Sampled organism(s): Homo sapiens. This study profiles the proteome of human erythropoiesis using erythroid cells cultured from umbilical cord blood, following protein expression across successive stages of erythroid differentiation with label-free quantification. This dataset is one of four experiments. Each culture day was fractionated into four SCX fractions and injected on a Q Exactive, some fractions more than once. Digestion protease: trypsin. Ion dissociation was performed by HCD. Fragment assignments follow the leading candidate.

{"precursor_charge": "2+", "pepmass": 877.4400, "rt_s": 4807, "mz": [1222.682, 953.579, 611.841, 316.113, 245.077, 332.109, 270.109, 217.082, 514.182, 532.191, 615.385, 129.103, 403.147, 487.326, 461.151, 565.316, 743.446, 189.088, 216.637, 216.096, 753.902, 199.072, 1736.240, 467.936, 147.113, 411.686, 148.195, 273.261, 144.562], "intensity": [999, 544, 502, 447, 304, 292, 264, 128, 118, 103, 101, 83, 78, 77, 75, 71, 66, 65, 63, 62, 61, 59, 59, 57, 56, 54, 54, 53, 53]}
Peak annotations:
- y1 +K, 147.113
- y4 +LNL, 487.326
- y5 +Q, 615.385
- y6 +Q, 743.446
- y8 +PI, 953.579
- y11 +PGD, 1222.682
- y11(2+), 611.841
- b2 +SQ(+0.98), 217.082
- b3 +D, 332.109
- b4 +E, 461.151
- b5 +A, 532.191
- y1-H2O, 129.103
- b2-H2O, 199.072
- b5-H2O, 514.182
- a2, 189.088
- int. Q(+0.98)D, 245.077
- int. PGD, 270.109
- int. DEA, 316.113
First choice: SQ(+0.98)DEAPGDPIQQLNLK
Match confidence: 99%
PTMs: deamidation on Q2 | Formula: C74H120N20O29 | Share of listed intensity explained: 87% | Bond coverage: 9 of 15 | Protein match: Fermitin family homolog 3 (FERMT3, Q86UX7) | Order taken from the database: S1-Q2, P6-D8, P9-I10, L13-L15